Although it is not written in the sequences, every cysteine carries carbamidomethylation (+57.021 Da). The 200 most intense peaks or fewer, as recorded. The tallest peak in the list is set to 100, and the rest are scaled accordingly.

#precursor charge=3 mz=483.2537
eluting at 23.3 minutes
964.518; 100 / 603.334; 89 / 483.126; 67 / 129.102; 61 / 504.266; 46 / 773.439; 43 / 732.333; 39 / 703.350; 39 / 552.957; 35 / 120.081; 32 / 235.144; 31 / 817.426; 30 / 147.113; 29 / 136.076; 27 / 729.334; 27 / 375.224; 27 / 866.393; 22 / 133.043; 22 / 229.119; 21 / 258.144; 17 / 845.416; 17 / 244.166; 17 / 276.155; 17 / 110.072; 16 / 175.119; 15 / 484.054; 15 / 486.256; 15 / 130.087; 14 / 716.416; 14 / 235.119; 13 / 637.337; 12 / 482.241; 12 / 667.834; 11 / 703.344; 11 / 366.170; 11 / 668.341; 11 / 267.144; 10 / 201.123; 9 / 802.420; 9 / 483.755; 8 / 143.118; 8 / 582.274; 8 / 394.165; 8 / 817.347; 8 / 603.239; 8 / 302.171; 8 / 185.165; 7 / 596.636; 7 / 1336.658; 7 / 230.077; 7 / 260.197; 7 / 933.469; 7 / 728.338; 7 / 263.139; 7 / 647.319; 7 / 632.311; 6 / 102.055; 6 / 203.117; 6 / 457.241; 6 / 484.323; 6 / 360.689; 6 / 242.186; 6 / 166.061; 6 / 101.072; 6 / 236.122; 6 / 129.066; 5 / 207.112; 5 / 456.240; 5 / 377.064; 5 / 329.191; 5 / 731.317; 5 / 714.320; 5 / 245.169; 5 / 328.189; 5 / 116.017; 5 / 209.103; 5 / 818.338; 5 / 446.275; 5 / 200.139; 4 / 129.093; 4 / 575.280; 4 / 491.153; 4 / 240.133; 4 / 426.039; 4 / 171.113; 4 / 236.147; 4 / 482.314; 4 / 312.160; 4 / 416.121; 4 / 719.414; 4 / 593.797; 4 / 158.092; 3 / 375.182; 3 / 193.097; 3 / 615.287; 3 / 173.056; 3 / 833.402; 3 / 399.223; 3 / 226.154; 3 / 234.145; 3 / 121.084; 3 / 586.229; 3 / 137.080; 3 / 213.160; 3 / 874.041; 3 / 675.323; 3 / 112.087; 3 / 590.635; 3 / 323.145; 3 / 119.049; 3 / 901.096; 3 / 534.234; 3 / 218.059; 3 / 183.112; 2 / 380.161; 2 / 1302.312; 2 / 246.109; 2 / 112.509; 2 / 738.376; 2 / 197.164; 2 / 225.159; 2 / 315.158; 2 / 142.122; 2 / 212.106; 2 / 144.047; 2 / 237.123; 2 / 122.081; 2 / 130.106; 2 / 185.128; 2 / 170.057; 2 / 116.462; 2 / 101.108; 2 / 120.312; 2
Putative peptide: LKDGTCGLVEVEK
How sure: 0.50
Also possible: IKDGTCGLVEVEK 0.50
Precursor neutral mass: 1446.739 Da
Fragment assignments (best match): 147.11 y1, 276.16 y2, 375.22 y3, 504.27 y4, 603.33 y5, 302.17 y5(2+), 716.42 y6, 773.44 y7, 933.47 y8, 667.83 y12(2+), 242.19 b2, 258.14 b5(2+), 732.33 b7, 845.42 b8, 129.10 y1-18, 130.09 y1-17, 486.26 y4-18, 225.16 b2-17, 714.32 b7-18, 817.43 a8, 399.22 GLVE internal, 101.11 imm K, 102.06 imm E, 133.04 imm C(cam), 130.11 y1-18+i, 668.34 y12(2+)+i

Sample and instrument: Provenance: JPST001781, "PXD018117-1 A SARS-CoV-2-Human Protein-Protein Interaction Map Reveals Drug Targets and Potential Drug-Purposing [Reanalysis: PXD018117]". Digested with trypsin. MS used: Q Exactive Plus.